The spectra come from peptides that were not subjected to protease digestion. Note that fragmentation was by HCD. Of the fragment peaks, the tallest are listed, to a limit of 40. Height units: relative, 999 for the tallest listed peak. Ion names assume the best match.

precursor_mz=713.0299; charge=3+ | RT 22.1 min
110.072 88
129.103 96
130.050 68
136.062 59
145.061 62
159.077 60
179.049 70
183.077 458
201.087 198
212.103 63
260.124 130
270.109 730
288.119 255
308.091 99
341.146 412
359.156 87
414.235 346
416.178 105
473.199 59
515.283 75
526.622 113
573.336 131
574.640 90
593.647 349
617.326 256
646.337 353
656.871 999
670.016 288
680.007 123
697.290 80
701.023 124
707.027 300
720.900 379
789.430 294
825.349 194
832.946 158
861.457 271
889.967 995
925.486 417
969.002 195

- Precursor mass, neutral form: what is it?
  2136.068 Da; that is (m/z − 1.00728) times 3.

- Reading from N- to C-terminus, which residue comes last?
  Valine, written V.

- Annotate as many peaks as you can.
  573.336 (y5), 656.871 (y12++), 720.900 (y13++), 789.430 (y14++), 832.946 (y15++), 861.457 (y16++), 889.967 (y17++), 925.486 (y18++), 617.326 (y18+++), 969.002 (y19++), 646.337 (y19+++), 670.016 (y20+++), 130.050 (b1), 201.087 (b2), 288.119 (b3), 359.156 (b4), 416.178 (b5), 473.199 (b6), 697.290 (b8), 825.349 (b9), 183.077 (b2-H2O), 270.109 (b3-H2O), 341.146 (b4-H2O), 260.124 (a3), 707.027 (parent-H2O+++), 145.061 (internal GS), 159.077 (internal AS), 110.072 (immonium H)

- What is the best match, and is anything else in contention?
  * (ac)-SASAGGSHQPSQSRAIPTRTV - 0.99